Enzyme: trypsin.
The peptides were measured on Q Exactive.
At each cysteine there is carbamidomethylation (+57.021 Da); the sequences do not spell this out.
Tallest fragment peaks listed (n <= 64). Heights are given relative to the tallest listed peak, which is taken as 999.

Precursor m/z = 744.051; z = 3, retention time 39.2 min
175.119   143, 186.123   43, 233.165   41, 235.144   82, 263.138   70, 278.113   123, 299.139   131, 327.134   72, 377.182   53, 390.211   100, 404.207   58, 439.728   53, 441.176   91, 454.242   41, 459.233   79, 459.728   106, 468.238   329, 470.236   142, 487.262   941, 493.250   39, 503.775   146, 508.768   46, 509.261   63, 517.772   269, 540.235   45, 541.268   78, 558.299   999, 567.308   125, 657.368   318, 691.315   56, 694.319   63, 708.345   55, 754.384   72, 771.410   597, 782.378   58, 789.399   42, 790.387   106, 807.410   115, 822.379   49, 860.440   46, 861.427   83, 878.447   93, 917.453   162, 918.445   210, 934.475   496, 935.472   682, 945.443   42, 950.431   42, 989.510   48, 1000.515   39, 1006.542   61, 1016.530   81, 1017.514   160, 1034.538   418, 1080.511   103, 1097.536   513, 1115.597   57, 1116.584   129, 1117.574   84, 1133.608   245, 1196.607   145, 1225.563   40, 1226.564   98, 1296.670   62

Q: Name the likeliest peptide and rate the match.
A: QNLHTNVAGVVYYNVAPSQR
Probability correct: 0.99

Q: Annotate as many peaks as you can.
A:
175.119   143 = y1+, 186.123   43 = unknown, 233.165   41 = unknown, 235.144   82 = VY-CO internal, 263.138   70 = VY internal, 278.113   123 = YN internal, 299.139   131 = YY-CO internal, 327.134   72 = YY internal, 377.182   53 = YNV internal, 390.211   100 = y3+, 404.207   58 = b7++, 439.728   53 = b8++, 441.176   91 = YYN internal, 454.242   41 = unknown, 459.233   79 = b9-H2O++, 459.728   106 = b9-NH3++, 468.238   329 = b9++, 470.236   142 = y4-NH3+, 487.262   941 = y4+, 493.250   39 = b4+, 503.775   146 = unknown, 508.768   46 = b10-H2O++, 509.261   63 = b10-NH3++, 517.772   269 = b10++, 540.235   45 = unknown, 541.268   78 = y5-NH3+, 558.299   999 = y5+, 567.308   125 = b11++, 657.368   318 = y6+, 691.315   56 = b6-NH3+, 694.319   63 = unknown, 708.345   55 = b6+, 754.384   72 = y7-NH3+, 771.410   597 = y7+, 782.378   58 = unknown, 789.399   42 = b7-H2O+, 790.387   106 = b7-NH3+, 807.410   115 = b7+, 822.379   49 = unknown, 860.440   46 = b8-H2O+, 861.427   83 = b8-NH3+, 878.447   93 = b8+, 917.453   162 = b9-H2O+, 918.445   210 = b9-NH3+, 934.475   496 = y8+, 935.472   682 = b9+, 945.443   42 = unknown, 950.431   42 = unknown, 989.510   48 = unknown, 1000.515   39 = unknown, 1006.542   61 = a10+, 1016.530   81 = b10-H2O+, 1017.514   160 = b10-NH3+, 1034.538   418 = b10+, 1080.511   103 = y9-NH3+, 1097.536   513 = y9+, 1115.597   57 = b11-H2O+, 1116.584   129 = b11-NH3+, 1117.574   84 = unknown, 1133.608   245 = b11+, 1196.607   145 = y10+, 1225.563   40 = unknown, 1226.564   98 = unknown, 1296.670   62 = b12+

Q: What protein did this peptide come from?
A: Leu/Ile/Val/Thr-binding protein putative signal peptide (FRAAL1482, Q0RQN5), residues 196 to 215.

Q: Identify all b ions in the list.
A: b4, b6, b7, b8, b9, b10, b11 and b12.

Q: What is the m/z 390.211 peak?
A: Assignment for m/z 390.211: y3+, i.e. the last 3 residues (SQR), charge 1+.